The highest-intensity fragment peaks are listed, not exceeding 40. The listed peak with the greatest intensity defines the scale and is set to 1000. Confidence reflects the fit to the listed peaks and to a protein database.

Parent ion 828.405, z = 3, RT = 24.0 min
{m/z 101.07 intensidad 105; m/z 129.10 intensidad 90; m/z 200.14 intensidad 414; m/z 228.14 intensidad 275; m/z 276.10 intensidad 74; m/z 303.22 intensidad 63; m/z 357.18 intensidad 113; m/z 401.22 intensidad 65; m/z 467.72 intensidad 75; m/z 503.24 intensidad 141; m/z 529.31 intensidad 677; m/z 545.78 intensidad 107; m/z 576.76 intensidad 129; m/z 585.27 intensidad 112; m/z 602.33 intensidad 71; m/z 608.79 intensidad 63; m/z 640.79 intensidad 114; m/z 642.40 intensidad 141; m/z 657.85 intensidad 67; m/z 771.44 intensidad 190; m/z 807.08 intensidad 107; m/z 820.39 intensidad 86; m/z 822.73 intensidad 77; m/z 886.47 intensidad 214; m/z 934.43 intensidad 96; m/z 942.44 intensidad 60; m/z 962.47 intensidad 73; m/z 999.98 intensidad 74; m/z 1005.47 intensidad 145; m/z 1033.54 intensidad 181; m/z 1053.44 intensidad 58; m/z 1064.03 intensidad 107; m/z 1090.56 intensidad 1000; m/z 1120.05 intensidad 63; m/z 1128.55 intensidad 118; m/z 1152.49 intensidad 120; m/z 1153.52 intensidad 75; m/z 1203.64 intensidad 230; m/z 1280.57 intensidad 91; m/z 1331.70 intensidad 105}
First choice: NLEKDGYNAM(ox)QIGFDEIPERK (confident)
PTMs: oxidation on M10
Chemical formula: C107H167N29O37S
Calculated mass: 2482.1798 Da
Explained intensity: 91%
Backbone bonds with an ion: 15 of 20
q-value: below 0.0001
Protein: Large ribosomal subunit protein uL3 (rplC, A0A4P6HMJ8)
Precursor neutral mass: 2482.193 Da
Fragment annotation:
101.07 → immonium Q
129.10 → y1-H2O
200.14 → a2
228.14 → b2
276.10 → int M(ox)Q
303.22 → y2
357.18 → b3
467.72 → b8++
503.24 → b9++
529.31 → y4
545.78 → y9++
576.76 → b10++
602.33 → y10++
640.79 → b11++
642.40 → y5
657.85 → y11-NH3++
771.44 → y6
807.08 → prec-CH4SO+++
820.39 → b7
822.73 → prec-NH3+++
886.47 → y7
934.43 → b8
999.98 → y17++
1005.47 → b9
1033.54 → y8
1064.03 → y18++
1090.56 → y9
1128.55 → y19++
1152.49 → b10
1203.64 → y10
1280.57 → b11
1331.70 → y11

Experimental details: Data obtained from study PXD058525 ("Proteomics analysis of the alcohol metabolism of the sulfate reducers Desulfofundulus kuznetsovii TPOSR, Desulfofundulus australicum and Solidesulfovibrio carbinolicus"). Experimental condition: material: cells; genotype: wild type; treatment: electron donor: ethanol; dose: 20 mM; medium: sulfate basal medium with cobalt and vitamin B12; time: mid-exponential phase. Proteolysis: trypsin. Acquisition: HCD on Orbitrap Exploris 480.